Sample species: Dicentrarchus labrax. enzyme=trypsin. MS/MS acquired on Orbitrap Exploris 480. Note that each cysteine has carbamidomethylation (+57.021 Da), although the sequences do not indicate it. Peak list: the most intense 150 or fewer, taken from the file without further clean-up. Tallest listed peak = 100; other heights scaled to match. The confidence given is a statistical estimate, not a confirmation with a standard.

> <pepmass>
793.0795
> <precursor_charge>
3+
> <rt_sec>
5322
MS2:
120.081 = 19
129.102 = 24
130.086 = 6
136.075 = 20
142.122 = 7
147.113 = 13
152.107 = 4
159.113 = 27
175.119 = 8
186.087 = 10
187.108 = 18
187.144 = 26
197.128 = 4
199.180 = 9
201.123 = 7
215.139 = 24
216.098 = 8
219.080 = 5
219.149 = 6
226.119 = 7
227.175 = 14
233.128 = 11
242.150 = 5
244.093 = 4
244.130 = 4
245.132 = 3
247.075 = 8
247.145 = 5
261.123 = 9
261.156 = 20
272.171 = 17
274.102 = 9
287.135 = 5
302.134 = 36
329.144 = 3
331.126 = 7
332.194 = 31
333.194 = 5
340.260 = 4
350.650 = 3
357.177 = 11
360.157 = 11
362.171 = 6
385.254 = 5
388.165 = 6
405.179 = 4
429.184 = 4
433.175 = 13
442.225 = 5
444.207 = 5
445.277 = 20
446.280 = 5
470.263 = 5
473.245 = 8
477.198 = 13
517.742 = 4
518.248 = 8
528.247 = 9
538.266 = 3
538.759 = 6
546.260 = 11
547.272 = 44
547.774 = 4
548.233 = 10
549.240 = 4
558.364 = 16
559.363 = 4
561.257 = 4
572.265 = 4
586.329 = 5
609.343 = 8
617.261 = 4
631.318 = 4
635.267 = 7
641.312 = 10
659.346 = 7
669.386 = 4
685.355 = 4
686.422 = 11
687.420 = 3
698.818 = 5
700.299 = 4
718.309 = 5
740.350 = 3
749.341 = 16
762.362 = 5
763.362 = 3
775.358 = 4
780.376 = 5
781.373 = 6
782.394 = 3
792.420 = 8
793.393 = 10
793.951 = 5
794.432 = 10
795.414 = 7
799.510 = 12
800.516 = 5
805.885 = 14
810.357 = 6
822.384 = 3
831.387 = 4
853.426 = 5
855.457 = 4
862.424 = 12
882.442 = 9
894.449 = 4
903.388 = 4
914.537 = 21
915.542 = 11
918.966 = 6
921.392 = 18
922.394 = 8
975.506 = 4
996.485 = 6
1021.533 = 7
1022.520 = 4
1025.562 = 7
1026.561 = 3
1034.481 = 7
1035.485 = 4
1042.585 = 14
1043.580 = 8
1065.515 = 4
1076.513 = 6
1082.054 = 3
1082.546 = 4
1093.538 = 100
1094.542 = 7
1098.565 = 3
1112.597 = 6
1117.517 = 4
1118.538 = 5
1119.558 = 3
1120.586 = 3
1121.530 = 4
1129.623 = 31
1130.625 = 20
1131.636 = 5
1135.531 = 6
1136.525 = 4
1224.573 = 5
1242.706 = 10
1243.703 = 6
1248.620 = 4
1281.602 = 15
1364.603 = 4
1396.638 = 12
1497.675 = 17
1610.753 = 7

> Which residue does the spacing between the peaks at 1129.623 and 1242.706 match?
The step is 113.083; leucine or isoleucine (L/I) has residue mass 113.084 and matches it.

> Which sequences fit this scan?
LTPYTDASTGQLSQDLQLLANK (0.99)

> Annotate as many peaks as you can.
- y1, 147.113
- y2, 261.156
- y3, 332.194
- y4, 445.277
- y5, 558.364
- y6, 686.422
- y7, 799.510
- y8, 914.537
- y9, 1042.585
- y10, 1129.623
- y11, 1242.706
- y20^2, 1082.054
- b2, 215.139
- b7, 762.362
- b11, 1135.531
- b12, 1248.620
- y1-H2O, 129.102
- y1-NH3, 130.086
- y2-NH3, 244.130
- y6-NH3, 669.386
- y9-NH3, 1025.562
- y10-NH3, 1112.597
- b2-H2O, 197.128
- b8-H2O, 831.387
- b11-H2O, 1117.517
- a2, 187.144
- int. DAS, 274.102
- int. TGQ, 287.135
- int. SQD, 331.126
- int. QDL, 357.177
- int. TPY, 362.171
- int. LSQD, 444.207
- int. DLQL, 470.263
- int. PYTD, 477.198
- int. PYTDA, 548.233
- int. PYTDAS, 635.267
- imm(Y), 136.075
- y3 13C, 333.194
- y4 13C, 446.280
- int. PYTDA 13C, 549.240
- y5 13C, 559.363
- y6 13C, 687.420
- b7 13C, 763.362
- y7 13C, 800.516
- y8 13C, 915.542
- y9-NH3 13C, 1026.561
- y9 13C, 1043.580
- y20^2 13C, 1082.546
- y10 13C, 1130.625
- y10 13C2, 1131.636
- b11 13C, 1136.525
- y11 13C, 1243.703

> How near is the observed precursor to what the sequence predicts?
Since the calculated m/z is 793.0797, the error works out to -0.3 ppm.

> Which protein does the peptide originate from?
Apolipoprotein Eb (A0A8C4DAF8), residues 87 to 108.

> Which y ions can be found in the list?
y1, y2, y3, y4, y5, y6, y7, y8, y9, y10, y11 and y20.

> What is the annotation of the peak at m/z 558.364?
m/z 558.364 is y5: the last 5 residues (LLANK), charge 1+.